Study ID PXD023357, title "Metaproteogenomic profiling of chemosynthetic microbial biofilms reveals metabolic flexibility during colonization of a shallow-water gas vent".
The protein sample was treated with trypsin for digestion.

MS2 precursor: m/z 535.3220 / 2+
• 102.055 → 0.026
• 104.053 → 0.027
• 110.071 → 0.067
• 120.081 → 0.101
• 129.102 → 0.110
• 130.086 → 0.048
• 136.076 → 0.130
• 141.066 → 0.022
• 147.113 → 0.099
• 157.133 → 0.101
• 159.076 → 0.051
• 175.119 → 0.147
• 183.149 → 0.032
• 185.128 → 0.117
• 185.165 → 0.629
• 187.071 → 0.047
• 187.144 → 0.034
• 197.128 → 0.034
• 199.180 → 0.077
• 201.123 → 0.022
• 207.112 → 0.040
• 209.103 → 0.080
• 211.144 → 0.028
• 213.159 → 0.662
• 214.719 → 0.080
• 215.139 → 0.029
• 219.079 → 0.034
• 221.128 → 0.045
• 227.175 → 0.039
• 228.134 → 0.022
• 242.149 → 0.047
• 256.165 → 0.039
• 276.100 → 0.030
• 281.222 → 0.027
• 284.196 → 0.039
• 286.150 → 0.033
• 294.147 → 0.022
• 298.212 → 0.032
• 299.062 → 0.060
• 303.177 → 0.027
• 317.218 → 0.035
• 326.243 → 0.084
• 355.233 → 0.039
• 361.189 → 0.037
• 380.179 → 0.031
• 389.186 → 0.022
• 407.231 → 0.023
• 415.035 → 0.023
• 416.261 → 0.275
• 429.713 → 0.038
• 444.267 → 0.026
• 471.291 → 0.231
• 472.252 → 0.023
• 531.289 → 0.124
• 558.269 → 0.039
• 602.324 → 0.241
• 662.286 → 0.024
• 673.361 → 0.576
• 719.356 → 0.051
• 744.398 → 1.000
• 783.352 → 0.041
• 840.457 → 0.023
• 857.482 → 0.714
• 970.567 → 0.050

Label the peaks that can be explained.
y1 +R (175.12), y2 +Q (303.18), y3 +L (416.26), y4 +D (531.29), y5 +A (602.32), y6 +A (673.36), y7 +A (744.40), y8 +I (857.48), y9 +L (970.57), b2 +VL (213.16), b3 +I (326.24), y2-NH3 (286.15), y8-NH3 (840.46), a2 (185.17), internal IA-CO (157.13), internal AD-CO (159.08), internal IA (185.13), internal AD (187.07), internal LI-CO (199.18), internal LI (227.18), internal LQ (242.15), internal IAA (256.17), internal LIA (298.21)

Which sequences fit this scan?
VLIAAADLQR (99%)

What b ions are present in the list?
b2 and b3.

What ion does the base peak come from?
The signal at m/z 744.398 corresponds to y7, namely the last 7 residues (AAADLQR), charge 1+.